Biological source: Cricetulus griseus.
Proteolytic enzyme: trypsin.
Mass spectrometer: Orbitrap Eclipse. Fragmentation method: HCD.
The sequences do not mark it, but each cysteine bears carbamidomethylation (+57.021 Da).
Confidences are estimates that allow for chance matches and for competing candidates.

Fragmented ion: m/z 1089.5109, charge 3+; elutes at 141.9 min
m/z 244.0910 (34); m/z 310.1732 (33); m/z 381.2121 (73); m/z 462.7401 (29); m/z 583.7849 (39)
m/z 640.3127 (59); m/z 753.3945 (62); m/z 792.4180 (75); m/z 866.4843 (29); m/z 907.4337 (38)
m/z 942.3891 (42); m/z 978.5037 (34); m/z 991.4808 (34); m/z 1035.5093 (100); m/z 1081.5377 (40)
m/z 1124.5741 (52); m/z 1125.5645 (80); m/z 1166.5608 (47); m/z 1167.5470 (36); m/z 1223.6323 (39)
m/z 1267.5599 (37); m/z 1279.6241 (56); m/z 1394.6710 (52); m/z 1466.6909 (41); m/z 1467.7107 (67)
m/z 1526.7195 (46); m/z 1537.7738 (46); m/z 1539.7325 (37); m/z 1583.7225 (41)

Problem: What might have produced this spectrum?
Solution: HVVLDEVDQMLDMGFADQVEEILCVAYK (0.99)

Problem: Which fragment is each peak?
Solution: 244.09: int. DQ, 310.17: y2, 381.21: y3, 583.78: b10^2+, 640.31: y5, 753.39: y6, 792.42: b7, 866.48: y7, 978.50: y8-17, 1035.51: b9, 1124.57: y9, 1166.56: b10, 1223.63: y10, 1279.62: b11, 1394.67: b12, 1466.69: y12, 1537.77: y13

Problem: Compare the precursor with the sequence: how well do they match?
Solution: Referenced to the computed m/z of 1089.5188, the error is -7.2 ppm.

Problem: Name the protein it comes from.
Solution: Nucleolar RNA helicase 2 (LOC100774208, A0A8C2MB35), residues 330 to 357 (shared; other genes: 1).